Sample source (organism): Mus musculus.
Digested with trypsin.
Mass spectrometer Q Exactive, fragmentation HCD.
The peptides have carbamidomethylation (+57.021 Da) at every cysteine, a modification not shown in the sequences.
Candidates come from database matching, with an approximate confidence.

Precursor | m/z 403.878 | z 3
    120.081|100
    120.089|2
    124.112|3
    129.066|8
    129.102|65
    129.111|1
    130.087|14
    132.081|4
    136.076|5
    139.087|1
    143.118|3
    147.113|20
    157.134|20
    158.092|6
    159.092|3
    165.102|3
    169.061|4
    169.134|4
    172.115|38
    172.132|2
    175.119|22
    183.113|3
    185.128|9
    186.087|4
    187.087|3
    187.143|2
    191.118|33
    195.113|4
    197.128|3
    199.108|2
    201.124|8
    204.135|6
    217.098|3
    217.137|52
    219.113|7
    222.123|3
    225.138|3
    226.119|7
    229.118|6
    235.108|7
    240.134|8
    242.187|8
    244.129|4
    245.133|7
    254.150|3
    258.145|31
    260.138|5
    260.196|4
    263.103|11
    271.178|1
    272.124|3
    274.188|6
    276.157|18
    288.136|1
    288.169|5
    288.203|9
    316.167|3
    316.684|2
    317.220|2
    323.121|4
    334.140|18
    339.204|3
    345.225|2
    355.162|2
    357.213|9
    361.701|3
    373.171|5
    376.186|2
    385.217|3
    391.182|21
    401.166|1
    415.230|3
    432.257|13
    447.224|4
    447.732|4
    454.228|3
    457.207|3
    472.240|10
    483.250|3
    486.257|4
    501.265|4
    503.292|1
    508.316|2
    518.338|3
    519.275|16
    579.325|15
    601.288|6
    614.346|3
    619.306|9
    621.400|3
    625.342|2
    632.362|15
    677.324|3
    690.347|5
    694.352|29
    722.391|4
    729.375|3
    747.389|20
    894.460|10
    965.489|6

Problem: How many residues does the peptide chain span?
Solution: Residues: 10.

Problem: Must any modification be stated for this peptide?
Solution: No modifications to list.

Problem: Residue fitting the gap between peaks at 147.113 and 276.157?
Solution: Gap 129.044: glutamate (E), residue mass 129.043.

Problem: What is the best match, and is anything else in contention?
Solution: MLAFDLKDEK
Match confidence: 99%

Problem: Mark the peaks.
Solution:
120.08 → Imm-F
129.10 → y1-H2O
130.09 → y1-NH3
147.11 → y1
157.13 → internal LA-CO
185.13 → internal LA
187.09 → y3-H2O++
191.12 → internal AF-CO
201.12 → internal DL-CO
217.14 → a2
219.11 → internal AF
229.12 → internal DL
235.11 → internal FD-CO
242.19 → internal LK
244.13 → internal KD
245.13 → b2
258.15 → y2-H2O
260.14 → y4++
263.10 → internal FD
276.16 → y2
288.17 → a3
316.17 → b3
316.68 → y5++
334.14 → internal AFD
357.21 → internal DLK
373.17 → y3-H2O
376.19 → internal FDL
391.18 → y3
447.22 → internal LAFD
447.73 → y7++
472.24 → internal DLKD
483.25 → y8++
486.26 → internal LKDE
501.27 → y4-H2O
519.28 → y4
614.35 → y5-H2O
632.36 → y5
729.38 → y6-H2O
747.39 → y6
894.46 → y7
965.49 → y8

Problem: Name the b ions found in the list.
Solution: b2 and b3.

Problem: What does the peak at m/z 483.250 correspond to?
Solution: Ion y8++ is the peak at m/z 483.250: the last 8 residues (AFDLKDEK), charge 2+.

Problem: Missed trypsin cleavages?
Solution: 1, C-terminal to K7.

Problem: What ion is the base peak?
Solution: Peak m/z 120.081 -> Imm-F: the immonium ion of phenylalanine.